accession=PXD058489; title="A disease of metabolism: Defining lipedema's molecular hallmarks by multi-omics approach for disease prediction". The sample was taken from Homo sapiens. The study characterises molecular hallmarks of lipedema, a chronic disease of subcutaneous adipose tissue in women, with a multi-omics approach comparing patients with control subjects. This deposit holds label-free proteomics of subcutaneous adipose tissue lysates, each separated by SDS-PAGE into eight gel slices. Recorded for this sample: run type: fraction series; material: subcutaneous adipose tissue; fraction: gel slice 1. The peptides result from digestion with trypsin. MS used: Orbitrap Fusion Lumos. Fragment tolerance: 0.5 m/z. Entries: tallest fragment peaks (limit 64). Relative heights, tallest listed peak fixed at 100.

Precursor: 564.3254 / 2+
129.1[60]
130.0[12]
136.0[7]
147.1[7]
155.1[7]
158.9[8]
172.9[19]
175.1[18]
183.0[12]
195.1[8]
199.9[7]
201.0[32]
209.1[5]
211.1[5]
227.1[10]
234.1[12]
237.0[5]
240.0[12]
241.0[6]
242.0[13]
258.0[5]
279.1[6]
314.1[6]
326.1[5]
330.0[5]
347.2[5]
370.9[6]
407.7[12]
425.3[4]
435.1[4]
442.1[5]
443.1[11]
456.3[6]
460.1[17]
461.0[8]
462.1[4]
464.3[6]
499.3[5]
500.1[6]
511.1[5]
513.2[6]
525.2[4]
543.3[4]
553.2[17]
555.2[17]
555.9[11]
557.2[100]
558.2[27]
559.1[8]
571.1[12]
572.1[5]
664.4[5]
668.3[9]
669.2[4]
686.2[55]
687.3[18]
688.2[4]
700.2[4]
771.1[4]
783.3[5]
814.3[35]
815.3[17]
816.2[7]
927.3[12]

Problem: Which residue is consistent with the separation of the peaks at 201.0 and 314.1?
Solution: Taking the difference yields 113.1, in agreement with leucine or isoleucine (L/I), residue mass 113.1.

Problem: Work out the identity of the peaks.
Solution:
- y1, 147.1
- y2, 234.1
- y3, 347.2
- y5, 571.1
- y7, 814.3
- y7^2, 407.7
- y8, 927.3
- y8^2, 464.3
- b2, 201.0
- b3, 314.1
- b5, 557.2
- y1-H2O, 129.1
- y5-H2O, 553.2
- b2-H2O, 183.0
- a2, 172.9
- precursor-H2O^2, 555.2
- b5 isotope, 558.2
- y5 isotope, 572.1
- y7 isotope, 815.3

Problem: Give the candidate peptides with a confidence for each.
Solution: TVIDKSHLSK
P(correct): 0.85
Could also be: TVIKDSHLSK (0.10)